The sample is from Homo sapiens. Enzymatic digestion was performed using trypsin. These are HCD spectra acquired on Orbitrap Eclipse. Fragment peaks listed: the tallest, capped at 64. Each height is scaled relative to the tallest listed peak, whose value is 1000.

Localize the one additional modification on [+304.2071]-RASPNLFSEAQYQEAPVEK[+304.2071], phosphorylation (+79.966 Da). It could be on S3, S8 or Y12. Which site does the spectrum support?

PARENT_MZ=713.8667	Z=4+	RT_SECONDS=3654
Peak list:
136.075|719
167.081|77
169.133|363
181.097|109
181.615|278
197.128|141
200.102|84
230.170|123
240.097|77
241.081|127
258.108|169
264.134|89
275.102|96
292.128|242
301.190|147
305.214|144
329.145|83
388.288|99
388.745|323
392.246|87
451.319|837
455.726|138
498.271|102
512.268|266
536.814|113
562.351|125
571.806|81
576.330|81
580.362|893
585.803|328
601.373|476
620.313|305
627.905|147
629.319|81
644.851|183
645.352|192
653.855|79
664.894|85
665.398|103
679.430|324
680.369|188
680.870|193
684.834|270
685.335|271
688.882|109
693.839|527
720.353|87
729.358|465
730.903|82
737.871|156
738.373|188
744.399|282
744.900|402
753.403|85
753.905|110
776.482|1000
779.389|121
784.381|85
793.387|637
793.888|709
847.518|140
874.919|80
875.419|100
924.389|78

The modification must be on S3, not on S8, to fit b5^2 at 455.726, b6^2 at 512.268 and b7^2 at 585.803. What is seen for b7^2 at 585.803, b9^2 at 693.839 and b11^2 at 793.387 fits S3 and does not fit Y12. S3 bears the modification, and the peptide is [+304.2071]-RAS[+79.9663]PNLFSEAQYQEAPVEK[+304.2071].

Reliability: near certain, 99%
What each peak is: 136.075: imm(Y), 169.133: int(PV-CO), 197.128: int(PV), 200.102: int(AQ), 240.097: int(QE-H2O), 258.108: int(QE), 264.134: int(QY-CO), 292.128: int(QY), 301.190: b3-H3PO4^2, 305.214: whole tag, 329.145: int(EAQ), 388.745: y4^2, 451.319: y1, 455.726: b5^2, 512.268: b6^2, 536.814: b7-H3PO4^2, 562.351: y2-H2O, 580.362: y2, 585.803: b7^2, 601.373: b3-H3PO4, 620.313: b8-H2O^2, 629.319: b8^2, 644.851: b9-H3PO4^2, 645.352: b9-H3PO4^2 isotope, 679.430: y3, 680.369: b10-H3PO4^2, 680.870: b10-H3PO4^2 isotope, 684.834: b9-H2O^2, 685.335: b9-H2O^2 isotope, 693.839: b9^2, 720.353: b10-H2O^2, 729.358: b10^2, 744.399: b11-H3PO4^2, 744.900: b11-H3PO4^2 isotope, 776.482: y4, 784.381: b11-H2O^2, 793.387: b11^2, 793.888: b11^2 isotope, 847.518: y5, 874.919: b12^2, 875.419: b12^2 isotope